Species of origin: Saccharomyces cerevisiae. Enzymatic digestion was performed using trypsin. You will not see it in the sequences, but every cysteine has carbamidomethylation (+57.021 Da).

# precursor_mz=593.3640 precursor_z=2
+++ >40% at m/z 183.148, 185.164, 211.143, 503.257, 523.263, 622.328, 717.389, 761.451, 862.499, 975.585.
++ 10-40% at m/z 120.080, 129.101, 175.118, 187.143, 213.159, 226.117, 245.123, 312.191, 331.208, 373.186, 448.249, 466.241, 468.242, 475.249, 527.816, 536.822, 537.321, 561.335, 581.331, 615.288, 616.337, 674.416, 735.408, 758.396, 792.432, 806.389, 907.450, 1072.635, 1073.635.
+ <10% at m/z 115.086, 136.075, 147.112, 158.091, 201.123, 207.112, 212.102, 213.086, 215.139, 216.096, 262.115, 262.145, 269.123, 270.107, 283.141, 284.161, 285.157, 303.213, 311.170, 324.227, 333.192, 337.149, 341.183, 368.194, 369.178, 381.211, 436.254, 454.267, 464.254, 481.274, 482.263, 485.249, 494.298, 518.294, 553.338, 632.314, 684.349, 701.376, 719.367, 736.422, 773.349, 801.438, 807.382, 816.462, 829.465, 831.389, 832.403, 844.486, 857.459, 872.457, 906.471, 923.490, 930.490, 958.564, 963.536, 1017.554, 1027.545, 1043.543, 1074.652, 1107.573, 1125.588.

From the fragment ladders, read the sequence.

A precursor at m/z 593.3640 with charge 2+ means a neutral mass of 1184.713 Da.

Reading the y ions from the C-terminus, with water plus a proton (19.018) as the start:
y1 175.118: +156.100 = R
y(n) 448.249: +273.131 = possibly C(+57.02) + L/I, or S + W
y(n) 561.335: +113.086 = L/I
y(n) 674.416: +113.081 = L/I
y(n) 761.451: +87.035 = S
y(n) 862.499: +101.048 = T
y(n) 975.585: +113.086 = L/I
y(n) 1072.635: +97.050 = P
From the last y ion up to MH+: 113.09 = L/I

Stepping through the b ions from the N-terminus, beginning from a proton (1.007):
b2 211.143: +210.136 = possibly L/I + P
b3 324.227: +113.084 = L/I

What the steps support is LPLTSLL<273.131>R; they leave the rest open. Leu and Ile weigh the same, so both are written L.

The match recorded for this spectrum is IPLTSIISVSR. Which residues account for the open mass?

- SVS: calculated 273.132, observed 273.131
Whole peptide: calculated 1184.713 Da, measured 1184.713.

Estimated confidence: 99%
Peak annotations: 158.09 = y1-NH3, 175.12 = y1, 183.15 = a2, 211.14 = b2, 245.12 = y2-NH3, 312.19 = int. PLT, 324.23 = b3, 448.25 = y4, 494.30 = b5-H2O, 527.82 = y10-H2O²⁺, 536.82 = y10²⁺, 561.34 = y5, 674.42 = y6, 761.45 = y7, 844.49 = y8-H2O, 862.50 = y8, 958.56 = y9-NH3, 975.59 = y9, 1072.64 = y10, 1073.64 = y10 iso1